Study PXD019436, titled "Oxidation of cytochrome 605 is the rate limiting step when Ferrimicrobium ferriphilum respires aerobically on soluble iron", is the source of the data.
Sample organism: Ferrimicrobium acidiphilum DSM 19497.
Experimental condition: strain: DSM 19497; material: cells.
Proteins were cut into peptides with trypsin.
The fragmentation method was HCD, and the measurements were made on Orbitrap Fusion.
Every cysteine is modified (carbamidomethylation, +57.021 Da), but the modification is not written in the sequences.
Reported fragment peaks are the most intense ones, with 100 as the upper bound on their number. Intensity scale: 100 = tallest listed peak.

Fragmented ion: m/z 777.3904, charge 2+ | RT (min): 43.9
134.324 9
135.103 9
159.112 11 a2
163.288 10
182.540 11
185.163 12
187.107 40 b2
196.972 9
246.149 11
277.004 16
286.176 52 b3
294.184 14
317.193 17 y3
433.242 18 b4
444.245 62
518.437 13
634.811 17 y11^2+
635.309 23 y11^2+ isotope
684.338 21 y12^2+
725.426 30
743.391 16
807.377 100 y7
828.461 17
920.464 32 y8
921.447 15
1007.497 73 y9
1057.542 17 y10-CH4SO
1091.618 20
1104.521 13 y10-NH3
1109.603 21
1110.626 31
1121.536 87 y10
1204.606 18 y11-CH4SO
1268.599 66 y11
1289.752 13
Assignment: SVVFNSINM(ox)TQAAR
Match probability: 0.99
Mods: oxidation on M9; Monoisotopic mass: 1552.7668 Da; Precursor mass error: -0.3 ppm; Matched intensity: 64%; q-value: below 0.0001; Source protein: Transport permease protein (ybhR, A0A0D8FQ00)